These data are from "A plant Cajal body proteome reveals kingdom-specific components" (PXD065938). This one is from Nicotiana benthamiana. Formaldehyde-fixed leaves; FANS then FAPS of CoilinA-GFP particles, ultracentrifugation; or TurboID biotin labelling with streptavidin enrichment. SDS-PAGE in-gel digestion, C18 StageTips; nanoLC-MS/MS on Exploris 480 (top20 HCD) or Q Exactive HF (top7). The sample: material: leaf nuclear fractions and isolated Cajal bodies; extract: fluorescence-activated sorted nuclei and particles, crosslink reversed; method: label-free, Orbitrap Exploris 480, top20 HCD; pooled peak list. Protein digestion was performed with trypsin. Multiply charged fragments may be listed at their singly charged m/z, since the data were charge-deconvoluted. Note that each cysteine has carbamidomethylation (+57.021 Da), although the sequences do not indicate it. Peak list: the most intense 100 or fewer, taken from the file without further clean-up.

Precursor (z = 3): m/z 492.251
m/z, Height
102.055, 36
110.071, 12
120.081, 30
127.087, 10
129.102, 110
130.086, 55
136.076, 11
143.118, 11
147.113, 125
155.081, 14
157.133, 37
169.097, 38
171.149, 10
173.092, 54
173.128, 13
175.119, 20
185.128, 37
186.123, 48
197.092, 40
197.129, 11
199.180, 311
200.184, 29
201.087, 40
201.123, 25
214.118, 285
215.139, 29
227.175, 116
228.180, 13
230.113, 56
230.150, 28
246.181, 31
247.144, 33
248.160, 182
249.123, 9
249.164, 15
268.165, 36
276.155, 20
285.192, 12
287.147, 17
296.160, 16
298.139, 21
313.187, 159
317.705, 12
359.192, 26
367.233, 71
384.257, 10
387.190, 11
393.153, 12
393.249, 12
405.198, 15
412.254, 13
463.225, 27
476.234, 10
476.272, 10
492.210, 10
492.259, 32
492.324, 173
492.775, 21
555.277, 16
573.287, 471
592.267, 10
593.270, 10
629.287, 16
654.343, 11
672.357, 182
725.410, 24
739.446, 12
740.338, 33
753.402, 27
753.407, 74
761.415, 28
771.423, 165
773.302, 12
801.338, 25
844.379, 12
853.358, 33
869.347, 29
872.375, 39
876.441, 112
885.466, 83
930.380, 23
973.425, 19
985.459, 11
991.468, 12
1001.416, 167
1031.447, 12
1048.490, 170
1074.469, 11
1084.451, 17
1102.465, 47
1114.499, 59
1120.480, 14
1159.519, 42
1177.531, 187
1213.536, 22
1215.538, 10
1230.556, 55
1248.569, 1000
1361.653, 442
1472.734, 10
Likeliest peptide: ILAEGDDREVETK [very strong]
Mods: none; Molecular formula: C61H103N17O25; Bonds covered: 10 of 12; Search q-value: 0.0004; Precursor neutral mass: 1473.731 Da; Order taken from the database: R8-E9, V10-E11
Ions assigned:
- y(1), 147.113
- y(2), 248.160
- y(4), 476.272
- y(6), 761.415
- y(7), 876.441
- y(8), 991.468
- y(9), 1048.490
- y(10), 1177.531
- y(11), 1248.569
- y(12), 1361.653
- b(2), 227.175
- y(1)-18, 129.102
- y(1)-17, 130.086
- y(2)-18, 230.150
- y(3)-18, 359.192
- y(10)-18, 1159.519
- y(11)-18, 1230.556
- a(2), 199.180
- int LA-28, 157.133
- int AE-28, 173.092
- int LA, 185.128
- int AE, 201.087
- immonium E, 102.055
- a(2) isotope, 200.184
- b(2) isotope, 228.180
- y(2) isotope, 249.164